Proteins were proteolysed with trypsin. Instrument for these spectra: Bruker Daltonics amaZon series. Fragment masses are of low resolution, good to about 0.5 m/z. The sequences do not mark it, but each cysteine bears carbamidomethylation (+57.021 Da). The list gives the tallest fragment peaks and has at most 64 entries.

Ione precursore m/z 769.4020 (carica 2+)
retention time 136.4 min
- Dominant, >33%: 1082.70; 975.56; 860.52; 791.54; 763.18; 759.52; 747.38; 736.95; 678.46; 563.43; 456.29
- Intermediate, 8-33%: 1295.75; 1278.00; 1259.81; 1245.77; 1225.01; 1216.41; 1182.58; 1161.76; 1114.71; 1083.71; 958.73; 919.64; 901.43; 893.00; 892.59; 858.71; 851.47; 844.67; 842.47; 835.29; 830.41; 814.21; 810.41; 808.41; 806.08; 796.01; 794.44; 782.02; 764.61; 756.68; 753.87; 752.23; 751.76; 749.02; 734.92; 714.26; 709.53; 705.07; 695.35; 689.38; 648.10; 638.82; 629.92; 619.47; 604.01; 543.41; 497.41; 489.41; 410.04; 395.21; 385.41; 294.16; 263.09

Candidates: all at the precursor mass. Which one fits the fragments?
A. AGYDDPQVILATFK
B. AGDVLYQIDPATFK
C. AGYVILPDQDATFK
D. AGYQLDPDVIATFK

The answer is B. Series b and y, matched ions: 7 for A, 14 for B, 5 for C and 6 for D.

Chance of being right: 99%
What each peak is:
- y2, 294.16
- y3, 395.21
- b5, 456.29
- y5, 563.43
- b6, 619.47
- y11++, 648.10
- y6, 678.46
- b7, 747.38
- y7, 791.54
- b8-H2O, 842.47
- b8, 860.52
- y8, 919.64
- b9, 975.56
- y9, 1082.70
- y9 iso1, 1083.71